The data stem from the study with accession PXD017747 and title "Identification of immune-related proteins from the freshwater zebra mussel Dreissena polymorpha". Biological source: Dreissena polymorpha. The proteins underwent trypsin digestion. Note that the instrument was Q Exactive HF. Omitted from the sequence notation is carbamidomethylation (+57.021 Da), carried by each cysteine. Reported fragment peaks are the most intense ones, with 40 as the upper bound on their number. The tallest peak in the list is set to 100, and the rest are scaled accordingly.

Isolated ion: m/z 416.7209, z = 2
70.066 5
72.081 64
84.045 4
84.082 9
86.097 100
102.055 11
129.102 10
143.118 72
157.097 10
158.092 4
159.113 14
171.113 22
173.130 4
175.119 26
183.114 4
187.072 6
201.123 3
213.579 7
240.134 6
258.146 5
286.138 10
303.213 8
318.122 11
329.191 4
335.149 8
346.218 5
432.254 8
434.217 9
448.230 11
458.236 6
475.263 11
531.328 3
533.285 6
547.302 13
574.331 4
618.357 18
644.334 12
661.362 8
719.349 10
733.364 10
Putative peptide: VADVLCR, very high, 98%
Calculated monoisotopic mass: 831.4273 Da; Error: -0.0 ppm; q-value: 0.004; Observed mass: 831.427 Da
Annotated peaks: 175.119 is y1 | 335.149 is y2 | 448.230 is y3 | 547.302 is y4 | 733.364 is y6 | 171.113 is b2 | 286.138 is b3 | 158.092 is y1-17 | 318.122 is y2-17 | 143.118 is a2 | 258.146 is a3 | 187.072 is internal AD | 72.081 is imm V | 86.097 is imm L/I